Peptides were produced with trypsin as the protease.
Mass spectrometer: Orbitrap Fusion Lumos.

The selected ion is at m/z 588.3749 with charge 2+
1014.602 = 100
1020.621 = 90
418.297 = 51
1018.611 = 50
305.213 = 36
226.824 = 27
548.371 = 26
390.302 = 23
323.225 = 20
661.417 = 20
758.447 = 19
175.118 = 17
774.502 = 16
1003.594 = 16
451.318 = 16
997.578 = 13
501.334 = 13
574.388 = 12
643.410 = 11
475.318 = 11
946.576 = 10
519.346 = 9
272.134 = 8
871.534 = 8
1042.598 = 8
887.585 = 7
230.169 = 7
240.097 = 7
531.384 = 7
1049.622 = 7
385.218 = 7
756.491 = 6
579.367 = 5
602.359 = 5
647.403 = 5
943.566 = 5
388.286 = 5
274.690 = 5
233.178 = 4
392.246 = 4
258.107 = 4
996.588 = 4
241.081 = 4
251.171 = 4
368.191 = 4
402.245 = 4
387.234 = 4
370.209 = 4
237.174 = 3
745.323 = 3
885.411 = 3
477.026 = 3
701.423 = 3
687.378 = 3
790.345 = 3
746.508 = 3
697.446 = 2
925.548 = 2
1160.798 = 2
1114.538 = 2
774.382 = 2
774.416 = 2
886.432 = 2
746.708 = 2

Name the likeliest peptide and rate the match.
* [TMTpro]-LGVSLLNR [0.99]

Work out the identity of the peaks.
y1 (175.118), y2-NH3 (272.134), intact tag (305.213), y3-NH3 (385.218), a1 (390.302), y3 (402.245), b1 (418.297), b2 (475.318), b3 (574.388), precursor-H2O 2+ (579.367), y5 (602.359), b4-H2O (643.410), b4 (661.417), y6 (701.423), a5 (746.508), b5-H2O (756.491), y7 (758.447), b5 (774.502), b6 (887.585)

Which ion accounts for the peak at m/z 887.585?
m/z 887.585 = b6; the first 6 residues (LGVSLL), charge 1+.

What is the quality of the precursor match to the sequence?
Using the theoretical m/z of 588.3752, one obtains an error of -0.5 ppm.